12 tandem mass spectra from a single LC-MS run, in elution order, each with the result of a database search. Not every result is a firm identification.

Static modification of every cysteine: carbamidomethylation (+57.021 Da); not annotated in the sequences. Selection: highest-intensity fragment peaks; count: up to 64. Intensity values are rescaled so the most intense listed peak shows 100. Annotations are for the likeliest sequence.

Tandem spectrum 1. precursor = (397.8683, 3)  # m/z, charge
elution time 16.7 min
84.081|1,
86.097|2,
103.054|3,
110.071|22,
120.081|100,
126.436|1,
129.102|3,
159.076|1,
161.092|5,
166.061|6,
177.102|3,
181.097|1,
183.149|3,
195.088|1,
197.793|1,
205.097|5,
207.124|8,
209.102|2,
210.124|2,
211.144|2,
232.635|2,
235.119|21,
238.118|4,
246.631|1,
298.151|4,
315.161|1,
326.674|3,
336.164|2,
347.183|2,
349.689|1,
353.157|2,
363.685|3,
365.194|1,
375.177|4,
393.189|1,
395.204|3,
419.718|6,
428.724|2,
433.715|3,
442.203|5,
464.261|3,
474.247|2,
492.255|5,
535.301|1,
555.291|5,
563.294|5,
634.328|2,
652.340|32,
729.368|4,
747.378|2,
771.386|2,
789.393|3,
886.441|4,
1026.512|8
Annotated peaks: 86.097 [imm(L/I)], 110.071 [imm(H)], 120.081 [imm(F)], 159.076 [int GT], 161.092 [y2], 177.102 [a2], 183.149 [int PL-CO], 205.097 [b2], 207.124 [int PH-CO], 209.102 [int HA], 211.144 [int PL], 235.119 [int PH], 298.151 [y3], 326.674 [y7^2+], 336.164 [int TPH], 353.157 [int GSHA], 393.189 [int GTPH], 395.204 [y8^2+], 442.203 [y5], 492.255 [int PLGSH], 555.291 [y6], 563.294 [int PLGSHA], 634.328 [y7-H2O], 652.340 [y7], 771.386 [y8-H2O], 789.393 [y8], 1026.512 [y11-H2O]
ID: FGTPHPLGSHAA
Certainty: very high
From protein: Uncharacterized protein (SMACR_06714, A0A8S8ZWE7)
Position in protein: 629-640
Order taken from the database: F1-G2, T3-P4, G8-S9

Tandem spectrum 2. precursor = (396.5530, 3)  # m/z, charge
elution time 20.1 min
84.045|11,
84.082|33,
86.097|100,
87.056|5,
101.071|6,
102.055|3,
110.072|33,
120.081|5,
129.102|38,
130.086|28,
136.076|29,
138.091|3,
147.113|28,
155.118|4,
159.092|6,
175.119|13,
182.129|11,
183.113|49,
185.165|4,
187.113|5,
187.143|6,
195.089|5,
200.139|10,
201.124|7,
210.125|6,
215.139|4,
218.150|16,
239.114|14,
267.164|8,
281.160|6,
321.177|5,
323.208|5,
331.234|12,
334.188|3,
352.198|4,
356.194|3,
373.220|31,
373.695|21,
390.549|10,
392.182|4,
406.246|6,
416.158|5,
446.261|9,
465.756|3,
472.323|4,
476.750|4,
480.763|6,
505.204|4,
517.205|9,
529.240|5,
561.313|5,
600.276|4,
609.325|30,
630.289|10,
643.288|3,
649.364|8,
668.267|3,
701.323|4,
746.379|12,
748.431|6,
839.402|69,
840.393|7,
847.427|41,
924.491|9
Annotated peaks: 84.045 [imm(Q-NH3)], 84.082 [imm(K-NH3)], 86.097 [imm(L/I)], 101.071 [a1], 110.072 [imm(H)], 129.102 [y1-H2O], 130.086 [y1-NH3], 136.076 [imm(Y)], 147.113 [y1], 187.143 [int IT-CO], 200.139 [a2], 201.124 [y2-NH3], 210.125 [b2-H2O], 215.139 [int IT], 218.150 [y2], 239.114 [int TH], 281.160 [b5-H2O^2+], 323.208 [b3-H2O], 331.234 [y3], 334.188 [int ITH-H2O], 352.198 [int ITH], 373.695 [y6^2+], 390.549 [parent-H2O^3+], 392.182 [int YDI], 416.158 [int HYD], 446.261 [y4], 476.750 [b8-H2O^2+], 480.763 [y8^2+], 517.205 [int THYD], 529.240 [int HYDI], 561.313 [b5-H2O], 609.325 [y5], 746.379 [y6], 839.402 [b7-H2O], 840.393 [b7-NH3], 847.427 [y7]
ID: QVITHYDIAK
Certainty: very high
From protein: O-methyltransferase C-terminal domain-containing protein (SMACR_04306, A0A8S8ZY49)
Position in protein: 150-159
Order taken from the database: Q1-V2

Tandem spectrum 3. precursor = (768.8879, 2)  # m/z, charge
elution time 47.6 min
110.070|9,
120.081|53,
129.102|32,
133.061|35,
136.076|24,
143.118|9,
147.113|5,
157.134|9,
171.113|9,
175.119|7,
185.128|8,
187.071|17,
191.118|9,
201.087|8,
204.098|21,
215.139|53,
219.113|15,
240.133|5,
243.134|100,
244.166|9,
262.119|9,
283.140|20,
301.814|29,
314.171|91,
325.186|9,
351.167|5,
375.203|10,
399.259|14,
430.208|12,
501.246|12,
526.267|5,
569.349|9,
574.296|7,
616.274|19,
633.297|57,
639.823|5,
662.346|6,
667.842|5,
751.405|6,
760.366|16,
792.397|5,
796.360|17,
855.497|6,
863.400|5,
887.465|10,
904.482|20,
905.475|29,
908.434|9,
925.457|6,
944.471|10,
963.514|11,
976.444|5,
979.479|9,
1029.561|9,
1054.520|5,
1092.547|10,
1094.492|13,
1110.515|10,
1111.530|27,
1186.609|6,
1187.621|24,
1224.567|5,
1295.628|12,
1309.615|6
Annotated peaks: 120.081 [imm(F)], 133.061 [y1], 136.076 [imm(Y)], 143.118 [int LG-CO], 157.134 [int AL-CO], 171.113 [int LG], 185.128 [int AL], 187.071 [y2-NH3], 191.118 [int FA-CO], 201.087 [int EA], 204.098 [y2], 215.139 [a2], 219.113 [int FA], 243.134 [b2], 283.140 [int PGQ], 314.171 [b3], 351.167 [y3], 430.208 [int PGQF], 501.246 [int PGQFA], 616.274 [y6-NH3], 633.297 [y6], 760.366 [parent-NH3^2+], 796.360 [y7], 904.482 [b8], 1110.515 [y10], 1186.609 [b11]
ID: LEALGEKYPGQFAN
Certainty: very high
From protein: 4-aminobutyrate aminotransferase (SMACR_01953, A0A8S8ZN27)
Position in protein: 436-449
Order taken from the database: L1-E2, G5-K7, P9-Q11

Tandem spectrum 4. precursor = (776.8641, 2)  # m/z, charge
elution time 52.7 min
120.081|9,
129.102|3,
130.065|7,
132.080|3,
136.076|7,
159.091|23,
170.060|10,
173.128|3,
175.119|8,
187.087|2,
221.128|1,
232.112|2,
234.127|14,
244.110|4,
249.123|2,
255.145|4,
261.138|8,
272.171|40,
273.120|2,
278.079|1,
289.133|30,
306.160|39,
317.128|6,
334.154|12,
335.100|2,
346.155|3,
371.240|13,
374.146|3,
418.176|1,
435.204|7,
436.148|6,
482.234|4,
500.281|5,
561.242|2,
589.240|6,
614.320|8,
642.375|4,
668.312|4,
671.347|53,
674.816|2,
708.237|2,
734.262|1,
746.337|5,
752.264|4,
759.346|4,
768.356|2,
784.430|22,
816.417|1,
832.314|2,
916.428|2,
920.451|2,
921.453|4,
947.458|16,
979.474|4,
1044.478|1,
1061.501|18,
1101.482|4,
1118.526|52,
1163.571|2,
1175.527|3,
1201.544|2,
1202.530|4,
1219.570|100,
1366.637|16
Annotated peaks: 120.081 [imm(F)], 159.091 [imm(W)], 175.119 [y1], 221.128 [int FT-CO], 249.123 [int FT], 255.145 [y2-NH3], 272.171 [y2], 273.120 [int TGN], 278.079 [int NM[Dioxidation]], 306.160 [a2], 334.154 [b2], 335.100 [int GNM[Dioxidation]], 371.240 [y3], 435.204 [b3], 436.148 [int TGNM[Dioxidation]], 500.281 [y4], 589.240 [b5-NH3], 614.320 [y5], 671.347 [y6], 674.816 [y12-H2O^2+], 752.264 [b6-NH3], 768.356 [parent-NH3^2+], 784.430 [y7], 947.458 [y8], 1044.478 [y9-NH3], 1061.501 [y9], 1118.526 [y10], 1219.570 [y11], 1366.637 [y12]
ID: WFTGNM[Dioxidation]IGNEVPR
Certainty: high
From protein: Nup53p-like protein (SMACR_05469, A0A8S8ZDG6)
Position in protein: 395-407
Order taken from the database: none

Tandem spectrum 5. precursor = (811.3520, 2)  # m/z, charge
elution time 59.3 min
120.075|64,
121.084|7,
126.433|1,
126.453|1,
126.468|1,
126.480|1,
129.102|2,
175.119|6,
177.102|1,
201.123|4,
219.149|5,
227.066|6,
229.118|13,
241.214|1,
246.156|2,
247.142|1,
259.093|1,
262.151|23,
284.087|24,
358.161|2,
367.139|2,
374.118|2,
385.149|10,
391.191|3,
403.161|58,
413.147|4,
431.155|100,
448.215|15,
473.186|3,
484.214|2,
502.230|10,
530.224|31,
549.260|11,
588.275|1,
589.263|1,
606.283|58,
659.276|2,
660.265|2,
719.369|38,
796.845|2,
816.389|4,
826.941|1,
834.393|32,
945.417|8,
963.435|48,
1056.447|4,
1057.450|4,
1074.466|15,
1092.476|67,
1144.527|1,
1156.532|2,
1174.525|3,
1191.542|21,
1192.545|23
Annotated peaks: 175.119 [y1], 201.123 [int VE-CO], 219.149 [int FV-CO], 227.066 [b2], 229.118 [int VE], 247.142 [int FV], 259.093 [int EE], 262.151 [y2], 284.087 [b3], 358.161 [int VEE], 374.118 [int EED], 391.191 [y3], 403.161 [a4], 413.147 [b4-H2O], 431.155 [b4], 448.215 [y4], 473.186 [int VEED], 502.230 [a5], 530.224 [b5], 549.260 [y5], 588.275 [y6-H2O], 589.263 [y6-NH3], 606.283 [y6], 719.369 [y7], 816.389 [y8-H2O], 834.393 [y8], 945.417 [y9-H2O], 963.435 [y9], 1074.466 [y10-H2O], 1092.476 [y10], 1174.525 [y11-NH3], 1191.542 [y11], 1192.545 [y11 isotope]
ID: EN[Ammonia-loss]GFVEEDLGTGESR
Certainty: moderate

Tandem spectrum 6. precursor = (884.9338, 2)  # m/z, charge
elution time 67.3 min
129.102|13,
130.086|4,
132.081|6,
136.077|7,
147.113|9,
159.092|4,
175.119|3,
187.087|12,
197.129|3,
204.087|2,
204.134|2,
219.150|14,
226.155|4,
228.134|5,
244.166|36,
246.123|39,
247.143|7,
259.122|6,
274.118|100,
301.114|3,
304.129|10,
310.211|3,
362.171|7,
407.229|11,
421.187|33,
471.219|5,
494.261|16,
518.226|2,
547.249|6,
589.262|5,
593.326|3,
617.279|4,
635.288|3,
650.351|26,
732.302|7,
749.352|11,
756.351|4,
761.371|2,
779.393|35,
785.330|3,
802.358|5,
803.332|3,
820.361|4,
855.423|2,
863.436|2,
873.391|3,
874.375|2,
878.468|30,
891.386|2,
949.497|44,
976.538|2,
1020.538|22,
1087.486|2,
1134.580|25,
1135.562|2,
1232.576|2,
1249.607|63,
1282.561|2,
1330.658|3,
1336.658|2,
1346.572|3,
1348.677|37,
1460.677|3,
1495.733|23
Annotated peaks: 129.102 [y1-H2O], 130.086 [y1-NH3], 136.077 [imm(Y)], 147.113 [y1], 159.092 [imm(W)], 219.150 [int FV-CO], 226.155 [y2-H2O], 244.166 [y2], 246.123 [a2], 247.143 [int FV], 274.118 [b2], 301.114 [int DNA], 362.171 [int FVD], 407.229 [y3], 421.187 [b3], 494.261 [y4], 593.326 [y5], 635.288 [b5], 650.351 [y6], 732.302 [b6-NH3], 779.393 [y7], 802.358 [b7-H2O], 803.332 [b7-NH3], 820.361 [b7], 873.391 [b8-H2O], 874.375 [b8-NH3], 878.468 [y8], 949.497 [y9], 1020.538 [y10], 1134.580 [y11], 1232.576 [y12-NH3], 1249.607 [y12], 1330.658 [y13-H2O], 1348.677 [y13], 1495.733 [y14]
ID: SWFVDNAAVEGVSYPK
Certainty: very high
From protein: 6-phosphogluconolactonase (SMACR_00174, A0A8S8ZIU3)
Position in protein: 241-256
Order taken from the database: S1-W2

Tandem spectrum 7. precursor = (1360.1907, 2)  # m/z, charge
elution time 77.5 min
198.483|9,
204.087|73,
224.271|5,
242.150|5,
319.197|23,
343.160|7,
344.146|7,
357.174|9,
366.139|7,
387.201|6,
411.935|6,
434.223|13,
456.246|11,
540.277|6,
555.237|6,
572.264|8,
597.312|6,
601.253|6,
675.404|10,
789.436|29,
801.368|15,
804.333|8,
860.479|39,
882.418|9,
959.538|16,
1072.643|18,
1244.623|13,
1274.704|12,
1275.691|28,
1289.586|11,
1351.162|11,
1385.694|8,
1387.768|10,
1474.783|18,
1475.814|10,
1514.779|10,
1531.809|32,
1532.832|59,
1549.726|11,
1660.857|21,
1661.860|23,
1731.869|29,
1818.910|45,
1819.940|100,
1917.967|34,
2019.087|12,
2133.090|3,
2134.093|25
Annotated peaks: 242.150 [b3], 319.197 [y3], 344.146 [int DVE], 357.174 [b4], 434.223 [y4], 456.246 [b5], 675.404 [y6], 789.436 [y7], 801.368 [b8], 860.479 [y8], 882.418 [b9-H2O], 959.538 [y9], 1072.643 [y10], 1274.704 [y12], 1351.162 [parent-NH3^2+], 1387.768 [y13], 1474.783 [y14], 1514.779 [y15-NH3], 1531.809 [y15], 1660.857 [y16], 1661.860 [y16 isotope], 1818.910 [y18], 2019.087 [y20], 2134.093 [y21]
ID: GALDVEDTVSAEGSLSDLVANKLDATK at M+1
Certainty: very high
From protein: Uncharacterized protein (SMACR_01567, A0A8S9A1I9)
Position in protein: 623-649
Order taken from the database: G1-L3, S10-A11, S16-D17, K22-L23, A25-K27

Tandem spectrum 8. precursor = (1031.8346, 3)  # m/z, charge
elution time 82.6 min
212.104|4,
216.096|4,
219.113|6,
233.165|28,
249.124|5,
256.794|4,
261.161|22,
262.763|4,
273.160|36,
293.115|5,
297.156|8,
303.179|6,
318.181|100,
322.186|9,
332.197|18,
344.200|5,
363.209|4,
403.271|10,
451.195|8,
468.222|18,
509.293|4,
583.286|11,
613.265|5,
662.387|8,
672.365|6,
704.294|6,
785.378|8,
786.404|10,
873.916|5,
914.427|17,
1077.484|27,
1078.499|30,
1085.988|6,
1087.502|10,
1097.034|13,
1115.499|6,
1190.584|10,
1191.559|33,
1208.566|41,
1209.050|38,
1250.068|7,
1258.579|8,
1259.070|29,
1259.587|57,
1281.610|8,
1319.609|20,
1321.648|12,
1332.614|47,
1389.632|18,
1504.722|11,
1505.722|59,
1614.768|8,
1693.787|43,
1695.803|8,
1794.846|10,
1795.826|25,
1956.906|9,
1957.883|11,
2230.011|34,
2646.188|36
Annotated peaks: 318.181 [b3], 322.186 [y2], 785.378 [y6], 914.427 [y7], 1077.484 [y8], 1190.584 [y9], 1281.610 [b12-H2O], 1319.609 [y10], 1504.722 [y12], 1505.722 [y12 isotope], 1956.906 [y16]
ID: VAFLFTGQGSQYTGMGKELYENYSVFR at M+1
Certainty: high
Competing matches: VAFLFTGQGSQ[Deamidated]YTGMGKELYENYSVFR (very low)
Order taken from the database: V1-F3, L4-Q11, Y12-M15, G16-K17, N22-V25, F26-R27

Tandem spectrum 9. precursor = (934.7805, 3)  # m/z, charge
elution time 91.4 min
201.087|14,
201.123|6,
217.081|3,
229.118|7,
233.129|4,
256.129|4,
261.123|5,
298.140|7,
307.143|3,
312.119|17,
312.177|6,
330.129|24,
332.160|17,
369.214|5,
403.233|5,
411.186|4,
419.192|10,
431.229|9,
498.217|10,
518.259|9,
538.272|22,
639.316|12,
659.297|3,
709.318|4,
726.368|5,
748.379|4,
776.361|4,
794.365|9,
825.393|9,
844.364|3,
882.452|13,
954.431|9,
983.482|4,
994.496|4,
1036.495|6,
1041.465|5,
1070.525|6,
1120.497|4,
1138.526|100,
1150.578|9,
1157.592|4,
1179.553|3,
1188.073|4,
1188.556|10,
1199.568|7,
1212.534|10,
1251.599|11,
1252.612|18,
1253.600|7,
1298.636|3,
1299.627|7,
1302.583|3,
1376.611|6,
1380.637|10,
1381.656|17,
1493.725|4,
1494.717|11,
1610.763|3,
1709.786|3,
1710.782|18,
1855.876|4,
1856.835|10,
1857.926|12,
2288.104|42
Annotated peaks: 201.087 [b2], 201.123 [int EV-CO], 217.081 [int TD], 229.118 [int EV], 261.123 [y4-NH3^2+], 312.119 [b3-H2O], 312.177 [y2], 330.129 [b3], 332.160 [int PYA], 411.186 [b4-H2O], 419.192 [int SPYA], 431.229 [int PYAV], 498.217 [b5-H2O], 538.272 [y4], 639.316 [y5], 776.361 [b7], 825.393 [y6], 954.431 [y7], 1041.465 [y8], 1120.497 [y9-H2O], 1138.526 [y9], 1251.599 [y10], 1380.637 [y11], 1493.725 [y12], 1709.786 [y14], 1856.835 [y15]
ID: EAEVSPYAVFTDIELPSEWTPEHR
Certainty: very high
From protein: FAD dependent oxidoreductase domain-containing protein (SMACR_06593, A0A8S8ZTL9)
Position in protein: 307-330
Order taken from the database: E1-A2, V4-Y7, A8-V9, T11-D12, P21-E22, H23-R24

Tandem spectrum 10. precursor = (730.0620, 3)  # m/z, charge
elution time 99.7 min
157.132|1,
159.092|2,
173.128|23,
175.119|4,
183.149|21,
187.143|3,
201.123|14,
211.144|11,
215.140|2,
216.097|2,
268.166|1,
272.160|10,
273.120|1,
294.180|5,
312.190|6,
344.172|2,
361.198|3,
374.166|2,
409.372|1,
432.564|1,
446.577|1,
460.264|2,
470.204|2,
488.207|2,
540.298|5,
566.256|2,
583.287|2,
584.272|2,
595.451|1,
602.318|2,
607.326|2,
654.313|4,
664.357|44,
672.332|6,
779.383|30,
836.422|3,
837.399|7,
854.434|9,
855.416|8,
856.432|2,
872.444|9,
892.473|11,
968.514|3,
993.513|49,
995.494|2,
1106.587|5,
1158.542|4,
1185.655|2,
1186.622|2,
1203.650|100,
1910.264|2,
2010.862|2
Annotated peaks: 159.092 [imm(W)], 173.128 [a2], 175.119 [y1], 183.149 [int IP-CO], 187.143 [int TI-CO], 201.123 [b2], 211.144 [int IP], 215.140 [int TI], 216.097 [int NT], 272.160 [b3], 273.120 [int NTG], 294.180 [int TIP-H2O], 312.190 [int TIP], 344.172 [y2-NH3], 361.198 [y2], 374.166 [int TGNT], 460.264 [y3], 540.298 [int PITLD], 664.357 [y5], 779.383 [y6], 854.434 [b9-H2O], 855.416 [b9-NH3], 872.444 [b9], 892.473 [y7], 993.513 [y8], 1106.587 [y9], 1186.622 [y10-NH3], 1203.650 [y10]
ID: SIALNTGNTIPITLDGFVWR
Certainty: very high
From protein: laccase (SMACR_06098, A0A8S8ZT16)
Position in protein: 400-419
Order taken from the database: S1-I2, L4-T9, G16-F17

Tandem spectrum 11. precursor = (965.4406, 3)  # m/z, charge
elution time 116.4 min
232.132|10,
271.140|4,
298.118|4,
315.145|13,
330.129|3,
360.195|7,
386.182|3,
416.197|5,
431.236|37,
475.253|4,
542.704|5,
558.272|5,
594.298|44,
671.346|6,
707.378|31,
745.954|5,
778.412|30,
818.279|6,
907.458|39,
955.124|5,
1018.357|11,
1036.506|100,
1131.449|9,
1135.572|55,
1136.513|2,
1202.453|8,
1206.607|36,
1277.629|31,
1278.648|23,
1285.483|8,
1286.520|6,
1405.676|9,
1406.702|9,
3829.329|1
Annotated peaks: 271.140 [int QAA], 315.145 [int WQ], 330.129 [int EAE], 360.195 [y3], 386.182 [int WQA], 431.236 [y4], 594.298 [y5], 707.378 [y6], 778.412 [y7], 818.279 [b8], 907.458 [y8], 1018.357 [b10], 1036.506 [y9], 1131.449 [b11], 1135.572 [y10], 1206.607 [y11], 1277.629 [y12], 1286.520 [b13-NH3]
ID: N[Deamidated]ASQGDDEAEIATWQAAVEEALYAQGR
Certainty: moderate
Competing matches: NASQ[Deamidated]GDDEAEIATWQAAVEEALYAQGR (very low)
From protein: GCS light chain (SMACR_06511, A0A8S8ZF87)
Position in protein: 187-213

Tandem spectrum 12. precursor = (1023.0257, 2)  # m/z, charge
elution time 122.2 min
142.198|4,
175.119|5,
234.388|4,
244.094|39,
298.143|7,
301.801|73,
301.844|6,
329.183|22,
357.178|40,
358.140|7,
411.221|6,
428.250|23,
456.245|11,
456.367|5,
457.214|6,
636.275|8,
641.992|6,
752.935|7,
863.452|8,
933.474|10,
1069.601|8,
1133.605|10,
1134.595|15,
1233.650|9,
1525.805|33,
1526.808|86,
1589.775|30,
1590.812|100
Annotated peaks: 175.119 [y1], 244.094 [b3], 329.183 [a4], 357.178 [b4], 428.250 [a5], 456.245 [b5], 457.214 [int VPME], 636.275 [y5], 933.474 [y8], 1069.601 [y10-CH4SO], 1133.605 [y10], 1525.805 [y14-CH4SO], 1589.775 [y14]
ID: N[Deamidated]GAIVPMEVTVALLENAM[Oxidation]R
Certainty: moderate

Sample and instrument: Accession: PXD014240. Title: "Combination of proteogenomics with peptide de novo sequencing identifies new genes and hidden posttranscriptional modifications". Sample species: Sordaria macrospora. Conditions of this sample: strain: R19027 (wild type); genotype: wild type; genome: PRJNA391581; material: mycelium; time: 7 days; medium: BMM liquid medium; method: trypsin digestion, pH 8. Protease: trypsin.